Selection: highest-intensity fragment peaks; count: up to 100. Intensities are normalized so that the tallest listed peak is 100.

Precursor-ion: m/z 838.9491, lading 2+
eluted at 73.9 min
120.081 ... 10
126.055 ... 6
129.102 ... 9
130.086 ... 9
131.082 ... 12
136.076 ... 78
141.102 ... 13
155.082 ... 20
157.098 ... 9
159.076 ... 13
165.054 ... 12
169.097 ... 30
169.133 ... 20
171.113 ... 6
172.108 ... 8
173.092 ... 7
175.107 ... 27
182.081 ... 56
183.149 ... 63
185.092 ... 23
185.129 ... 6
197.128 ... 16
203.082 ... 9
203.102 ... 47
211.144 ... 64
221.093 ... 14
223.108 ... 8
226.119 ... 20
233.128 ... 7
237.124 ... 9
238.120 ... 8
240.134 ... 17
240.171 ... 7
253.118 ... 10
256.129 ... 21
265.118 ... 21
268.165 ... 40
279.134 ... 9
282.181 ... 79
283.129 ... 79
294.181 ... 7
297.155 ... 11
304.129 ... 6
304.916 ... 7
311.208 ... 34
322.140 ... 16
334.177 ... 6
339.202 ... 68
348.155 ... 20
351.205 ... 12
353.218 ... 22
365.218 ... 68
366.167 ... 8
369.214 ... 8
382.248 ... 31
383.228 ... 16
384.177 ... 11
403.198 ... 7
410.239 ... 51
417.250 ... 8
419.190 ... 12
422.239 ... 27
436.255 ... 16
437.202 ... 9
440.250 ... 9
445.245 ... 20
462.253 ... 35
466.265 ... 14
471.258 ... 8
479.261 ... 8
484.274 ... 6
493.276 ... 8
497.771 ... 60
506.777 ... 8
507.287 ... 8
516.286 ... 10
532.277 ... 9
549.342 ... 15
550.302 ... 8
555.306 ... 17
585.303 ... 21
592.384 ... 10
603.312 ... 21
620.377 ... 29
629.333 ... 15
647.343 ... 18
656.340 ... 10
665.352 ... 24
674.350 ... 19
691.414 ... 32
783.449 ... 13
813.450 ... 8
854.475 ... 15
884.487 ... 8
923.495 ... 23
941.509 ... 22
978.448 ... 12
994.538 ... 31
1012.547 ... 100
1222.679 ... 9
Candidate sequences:
- APGLAPLAYSAPLATTY, 99%
PTMs: none | Precursor error: +0.9 ppm | Share of listed intensity explained: 55% | Cleavages seen: 14 of 16 | Precursor neutral mass: 1675.884 Da | Order taken from the database: A1-P2, P12-L13
Identified fragments: 136.076 (Imm-Y), 141.102 (a2), 169.097 (b2), 182.081 (y1), 226.119 (b3), 238.120 (SAP-H2O internal), 256.129 (SAP internal), 265.118 (y2-H2O), 268.165 (PGL internal), 282.181 (LAP internal), 283.129 (y2), 304.129 (AYS-H2O internal), 311.208 (a4), 322.140 (AYS internal), 339.202 (b4), 353.218 (APLA internal), 366.167 (y3-H2O), 369.214 (SAPL internal), 382.248 (a5), 383.228 (PLAT internal), 384.177 (y3), 410.239 (b5), 419.190 (YSAP internal), 436.255 (PGLAP internal), 437.202 (y4-H2O), 445.245 (PLAY internal), 484.274 (PLATT internal), 507.287 (b6), 532.277 (PLAYS internal), 549.342 (PGLAPL internal), 592.384 (a7), 603.312 (PLAYSA internal), 620.377 (b7), 647.343 (y6-H2O), 665.352 (y6), 691.414 (b8), 854.475 (b9), 923.495 (b10-H2O), 941.509 (b10), 994.538 (b11-H2O), 1012.547 (b11), 1222.679 (b13)

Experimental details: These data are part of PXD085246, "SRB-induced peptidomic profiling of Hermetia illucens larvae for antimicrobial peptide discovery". Species sampled: Hermetia illucens. Prep note: protease digestion skipped. Instrument: Q Exactive HF-X (fragmentation by HCD).